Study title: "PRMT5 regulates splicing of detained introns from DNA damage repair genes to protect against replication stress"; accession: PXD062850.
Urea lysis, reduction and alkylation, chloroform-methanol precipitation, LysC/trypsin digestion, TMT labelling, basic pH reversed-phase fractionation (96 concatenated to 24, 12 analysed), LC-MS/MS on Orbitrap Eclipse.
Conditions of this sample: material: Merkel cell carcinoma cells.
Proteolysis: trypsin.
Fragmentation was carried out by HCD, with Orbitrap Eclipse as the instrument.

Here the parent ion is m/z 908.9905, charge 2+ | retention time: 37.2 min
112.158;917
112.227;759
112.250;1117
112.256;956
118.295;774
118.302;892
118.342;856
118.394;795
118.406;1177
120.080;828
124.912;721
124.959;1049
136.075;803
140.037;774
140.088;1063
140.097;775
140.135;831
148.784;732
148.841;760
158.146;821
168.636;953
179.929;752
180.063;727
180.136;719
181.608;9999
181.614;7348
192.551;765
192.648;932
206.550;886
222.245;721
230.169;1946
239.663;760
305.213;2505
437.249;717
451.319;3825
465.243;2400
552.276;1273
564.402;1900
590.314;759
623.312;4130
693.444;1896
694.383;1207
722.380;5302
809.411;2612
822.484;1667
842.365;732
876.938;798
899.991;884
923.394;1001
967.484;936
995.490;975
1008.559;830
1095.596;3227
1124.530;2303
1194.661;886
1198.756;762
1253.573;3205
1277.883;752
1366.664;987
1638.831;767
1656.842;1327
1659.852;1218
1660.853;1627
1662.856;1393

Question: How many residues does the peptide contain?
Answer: Number of residues: 10.

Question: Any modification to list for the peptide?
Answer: Yes, the peptide is modified: a TMTpro tag on the N-terminus, carbamidomethylation on C1 and a TMTpro tag on K10.

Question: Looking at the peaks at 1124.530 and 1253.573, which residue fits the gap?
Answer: The difference is 129.043, which corresponds to glutamate (E), residue mass 129.043.

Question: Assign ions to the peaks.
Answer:
- whole tag, 305.213
- a1, 437.249
- y1, 451.319
- b1, 465.243
- b2, 552.276
- y2, 564.402
- b3, 623.312
- y3, 693.444
- a4, 694.383
- b4, 722.380
- b5, 809.411
- y4, 822.484
- parent-H2O(2+), 899.991
- b6, 995.490
- y5, 1008.559
- y6, 1095.596
- b7, 1124.530
- y7, 1194.661
- b8, 1253.573
- b9, 1366.664

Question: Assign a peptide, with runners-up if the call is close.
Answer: [TMTpro]-C[Carbamidomethyl]SAVSWEELK[TMTpro]
Assignment confidence: 0.99

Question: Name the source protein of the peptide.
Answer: Mitogen-activated protein kinase kinase kinase 4 (MAP3K4, Q9Y6R4), residues 596 to 605.

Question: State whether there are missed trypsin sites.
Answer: There are none.